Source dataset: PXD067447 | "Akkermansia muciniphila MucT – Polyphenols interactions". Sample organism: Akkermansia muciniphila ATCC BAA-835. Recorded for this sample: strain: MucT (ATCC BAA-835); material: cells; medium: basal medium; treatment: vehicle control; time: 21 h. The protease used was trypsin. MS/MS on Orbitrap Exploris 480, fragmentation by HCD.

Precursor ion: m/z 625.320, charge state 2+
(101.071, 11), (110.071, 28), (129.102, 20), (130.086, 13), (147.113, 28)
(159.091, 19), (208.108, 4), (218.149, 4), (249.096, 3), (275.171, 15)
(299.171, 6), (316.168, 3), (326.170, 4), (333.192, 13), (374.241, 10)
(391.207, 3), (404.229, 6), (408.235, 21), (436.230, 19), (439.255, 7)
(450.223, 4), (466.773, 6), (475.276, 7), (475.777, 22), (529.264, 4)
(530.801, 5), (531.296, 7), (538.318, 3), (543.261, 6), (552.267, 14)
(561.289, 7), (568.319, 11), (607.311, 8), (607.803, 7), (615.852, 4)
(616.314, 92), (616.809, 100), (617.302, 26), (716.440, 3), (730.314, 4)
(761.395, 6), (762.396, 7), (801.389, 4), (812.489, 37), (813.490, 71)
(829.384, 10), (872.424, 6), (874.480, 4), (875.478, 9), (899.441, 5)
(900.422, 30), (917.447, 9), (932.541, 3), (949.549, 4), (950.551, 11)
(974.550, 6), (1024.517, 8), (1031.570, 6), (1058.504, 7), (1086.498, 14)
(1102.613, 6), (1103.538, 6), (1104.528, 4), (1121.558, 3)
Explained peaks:
mz,ion
147.113,y1
333.192,y2
404.229,y3
1024.517,y8
561.289,y9^2
917.447,b8
552.267,b9^2
129.102,y1-H2O
130.086,y1-NH3
316.168,y2-NH3
208.108,b2-H2O
730.314,b6-NH3
829.384,b7-NH3
899.441,b8-H2O
900.422,b8-NH3
450.223,b8-H2O^2
1086.498,b9-NH3
543.261,b9-H2O^2
101.071,a1
616.314,prec-H2O^2
616.809,prec-NH3^2
159.091,imm W
Best match: QPSDRYVAWK
Match confidence: 99%
Precursor neutral mass: 1248.625 Da